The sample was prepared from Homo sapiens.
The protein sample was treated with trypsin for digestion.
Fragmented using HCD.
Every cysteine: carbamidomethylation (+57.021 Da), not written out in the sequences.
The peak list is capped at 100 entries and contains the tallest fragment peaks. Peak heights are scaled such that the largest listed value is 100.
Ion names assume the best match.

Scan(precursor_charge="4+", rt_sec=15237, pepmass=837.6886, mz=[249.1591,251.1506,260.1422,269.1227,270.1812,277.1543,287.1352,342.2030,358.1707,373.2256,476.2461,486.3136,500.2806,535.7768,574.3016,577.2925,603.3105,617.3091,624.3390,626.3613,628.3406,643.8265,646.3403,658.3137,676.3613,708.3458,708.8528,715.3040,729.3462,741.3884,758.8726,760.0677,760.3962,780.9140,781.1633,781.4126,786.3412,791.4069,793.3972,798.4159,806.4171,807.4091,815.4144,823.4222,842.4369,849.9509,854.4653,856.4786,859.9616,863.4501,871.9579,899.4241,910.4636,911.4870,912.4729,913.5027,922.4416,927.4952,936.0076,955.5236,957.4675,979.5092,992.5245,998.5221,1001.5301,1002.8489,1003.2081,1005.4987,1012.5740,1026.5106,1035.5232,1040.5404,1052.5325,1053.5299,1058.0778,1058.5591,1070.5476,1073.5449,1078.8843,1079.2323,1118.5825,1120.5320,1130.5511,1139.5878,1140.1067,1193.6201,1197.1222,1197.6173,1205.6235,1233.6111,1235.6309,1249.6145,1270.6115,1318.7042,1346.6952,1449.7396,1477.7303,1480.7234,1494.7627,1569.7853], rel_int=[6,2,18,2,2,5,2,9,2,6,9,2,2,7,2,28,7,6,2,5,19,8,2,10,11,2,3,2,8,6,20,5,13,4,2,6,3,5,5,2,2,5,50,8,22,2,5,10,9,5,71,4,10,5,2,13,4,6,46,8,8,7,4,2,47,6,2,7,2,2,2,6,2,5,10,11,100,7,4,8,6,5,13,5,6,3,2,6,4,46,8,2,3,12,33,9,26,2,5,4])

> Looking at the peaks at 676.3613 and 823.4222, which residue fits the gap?
Gap: 147.0609 | Match: phenylalanine (F) | Residue mass: 147.0684

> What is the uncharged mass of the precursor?
Computed: 3346.725 Da. Method: (m/z − 1.00728) × 4.

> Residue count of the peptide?
29 residues.

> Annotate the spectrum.
476.2461	y4
577.2925	y5 +T
676.3613	y6 +V
823.4222	y7 +F
910.4636	y8 +S
1130.5511	y10 +GY
643.8265	y11++ +R
708.3458	y12++ +E
758.8726	y13++ +T
815.4144	y14++ +L
871.9579	y15++ +I
936.0076	y16++ +K
624.3390	y16+++
1001.5301	y17++ +M
1058.0778	y18++ +L
1139.5878	y19++ +Y
760.0677	y19+++
1197.1222	y20++ +D
798.4159	y20+++
1002.8489	y26+++
1040.5404	y27+++ +L
1078.8843	y28+++ +D
342.2030	b3 +LDL
626.3613	b6 +AGR
741.3884	b7 +D
854.4653	b8 +L
955.5236	b9 +T
1070.5476	b10 +D
535.7768	b10++
1233.6111	b11 +Y
617.3091	b11++
1346.6952	b12 +L
1477.7303	b13 +M
859.9616	b15++ +KI
842.4369	b22+++
287.1352	y2-NH3
358.1707	y3-NH3
863.4501	y15-NH3++
927.4952	y16-NH3++
992.5245	y17-H2O++
1494.7627	y26-H2O++
1052.5325	b10-H2O
1053.5299	b10-NH3
1205.6235	a11
1318.7042	a12
1449.7396	a13
249.1591	int(YL-CO)
260.1422	int(MK)
277.1543	int(YL)
373.2256	int(LMK)
486.3136	int(LMKI)
500.2806	int(LTER)
708.8528	y12++ M+1
1197.6173	y20++ M+1

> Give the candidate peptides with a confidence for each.
LDLAGRDLTDYLMKILTERGYSFVTTAER
Certainty: 99%
Competing matches: none

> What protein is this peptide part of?
Actin, alpha skeletal muscle (ACTA1, P68133), residues 180 to 208 (other genes whose proteins hold it: 3).